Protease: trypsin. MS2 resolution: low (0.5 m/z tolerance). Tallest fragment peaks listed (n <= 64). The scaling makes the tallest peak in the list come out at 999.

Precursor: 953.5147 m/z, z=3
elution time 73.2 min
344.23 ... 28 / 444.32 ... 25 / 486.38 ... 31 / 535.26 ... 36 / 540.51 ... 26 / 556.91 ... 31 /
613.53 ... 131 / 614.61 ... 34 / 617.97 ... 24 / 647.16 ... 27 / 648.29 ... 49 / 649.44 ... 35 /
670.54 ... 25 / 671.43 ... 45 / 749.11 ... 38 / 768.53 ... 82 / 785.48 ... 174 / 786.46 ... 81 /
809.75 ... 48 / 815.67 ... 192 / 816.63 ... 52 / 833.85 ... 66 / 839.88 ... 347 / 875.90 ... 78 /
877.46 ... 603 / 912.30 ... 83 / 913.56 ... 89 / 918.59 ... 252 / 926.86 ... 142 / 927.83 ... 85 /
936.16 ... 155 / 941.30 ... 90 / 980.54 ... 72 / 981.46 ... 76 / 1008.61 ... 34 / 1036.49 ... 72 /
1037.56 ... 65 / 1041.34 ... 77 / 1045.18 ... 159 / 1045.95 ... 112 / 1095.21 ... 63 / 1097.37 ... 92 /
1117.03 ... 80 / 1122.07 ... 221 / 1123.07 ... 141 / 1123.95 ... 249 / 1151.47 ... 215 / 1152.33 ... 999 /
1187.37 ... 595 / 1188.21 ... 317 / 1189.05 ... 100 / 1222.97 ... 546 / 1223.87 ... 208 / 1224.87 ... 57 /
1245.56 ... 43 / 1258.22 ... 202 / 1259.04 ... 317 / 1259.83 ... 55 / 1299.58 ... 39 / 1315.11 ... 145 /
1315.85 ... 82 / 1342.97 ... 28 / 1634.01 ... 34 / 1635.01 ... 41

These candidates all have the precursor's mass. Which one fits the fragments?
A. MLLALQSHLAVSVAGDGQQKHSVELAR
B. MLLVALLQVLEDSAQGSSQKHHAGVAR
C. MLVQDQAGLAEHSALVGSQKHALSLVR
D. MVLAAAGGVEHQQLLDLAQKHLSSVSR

Answer: D, MVLAAAGGVEHQQLLDLAQKHLSSVSR. Per candidate, the matched b and y ions number 4 for A, 5 for B, 8 for C and 27 for D.

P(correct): 99%
Annotation:
* 535.26 = y5
* 648.29 = y6
* 785.48 = y7
* 913.56 = y8
* 556.91 = y10²⁺
* 613.53 = y11²⁺
* 912.30 = y16²⁺
* 980.54 = y17²⁺
* 1045.18 = y18²⁺
* 1151.47 = y21²⁺
* 1187.37 = y22²⁺
* 1222.97 = y23²⁺
* 815.67 = y23³⁺
* 1258.22 = y24²⁺
* 1315.11 = y25²⁺
* 486.38 = b5
* 671.43 = b8
* 1036.49 = b11
* 647.16 = b13²⁺
* 1634.01 = b16
* 1342.97 = b26²⁺
* 1097.37 = b21-H2O²⁺
* 1008.61 = a11
* 768.53 = y7-NH3 or y21³⁺
* 786.46 = y7 M+1
* 1635.01 = b16 M+1